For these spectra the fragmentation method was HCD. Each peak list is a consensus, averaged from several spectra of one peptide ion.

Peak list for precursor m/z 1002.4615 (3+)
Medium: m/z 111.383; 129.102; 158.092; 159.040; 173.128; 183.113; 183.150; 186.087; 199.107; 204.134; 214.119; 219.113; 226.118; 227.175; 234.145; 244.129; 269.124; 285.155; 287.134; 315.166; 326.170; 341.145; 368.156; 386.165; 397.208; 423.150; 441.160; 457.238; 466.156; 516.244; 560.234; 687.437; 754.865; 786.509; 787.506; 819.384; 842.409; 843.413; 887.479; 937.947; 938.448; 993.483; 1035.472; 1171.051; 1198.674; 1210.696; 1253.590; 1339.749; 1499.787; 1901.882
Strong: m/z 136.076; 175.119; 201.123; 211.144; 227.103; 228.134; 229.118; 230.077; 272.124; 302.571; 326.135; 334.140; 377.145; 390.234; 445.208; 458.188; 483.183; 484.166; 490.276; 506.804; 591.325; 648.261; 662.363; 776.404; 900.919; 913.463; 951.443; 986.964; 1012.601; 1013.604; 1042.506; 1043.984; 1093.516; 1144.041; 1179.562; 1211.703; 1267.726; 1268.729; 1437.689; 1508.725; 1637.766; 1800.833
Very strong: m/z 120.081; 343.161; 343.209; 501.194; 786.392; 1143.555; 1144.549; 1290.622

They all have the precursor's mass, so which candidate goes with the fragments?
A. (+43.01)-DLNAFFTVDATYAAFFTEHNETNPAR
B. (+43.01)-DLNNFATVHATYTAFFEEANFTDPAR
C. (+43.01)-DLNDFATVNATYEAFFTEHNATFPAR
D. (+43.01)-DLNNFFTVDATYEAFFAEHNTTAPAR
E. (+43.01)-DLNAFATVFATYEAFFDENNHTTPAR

It's C: (+43.01)-DLNDFATVNATYEAFFTEHNATFPAR. How many b and y ions does each candidate match? 8 for A, 10 for B, 30 for C, 7 for D and 6 for E.

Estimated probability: 99%
Labelled peaks: 120.081 immonium F, 136.076 immonium Y, 158.092 y1-NH3, 159.040 b1, 173.128 int. TV-CO, 175.119 y1, 183.113 int. TV-H2O, 186.087 int. NA, 201.123 int. TV, 214.119 int. VN, 219.113 int. FA, 228.134 int. LN, 230.077 int. ND, 244.129 a2, 269.124 int. NAT-H2O, 272.124 b2, 285.155 int. VNA, 287.134 int. NAT, 315.166 int. TVN, 334.140 int. DFA, 343.161 int. LND, 343.209 y3, 368.156 b3-H2O, 377.145 int. NDF, 386.165 b3, 457.238 y8++, 483.183 b4-H2O, 484.166 b4-NH3, 490.276 y4, 501.194 b4, 591.325 y5, 648.261 b5, 662.363 y6, 754.865 y13++, 776.404 y7, 819.384 y14++, 900.919 y15++, 913.463 y8, 951.443 y16++, 986.964 y17++, 1035.472 y18-NH3++, 1042.506 y9, 1043.984 y18++, 1093.516 y19++, 1143.555 y10, 1144.041 y20++, 1144.549 y20++ M+1, 1171.051 y21-NH3++, 1179.562 y21++, 1290.622 y11, 1437.689 y12, 1508.725 y13, 1637.766 y14, 1800.833 y15, 1901.882 y16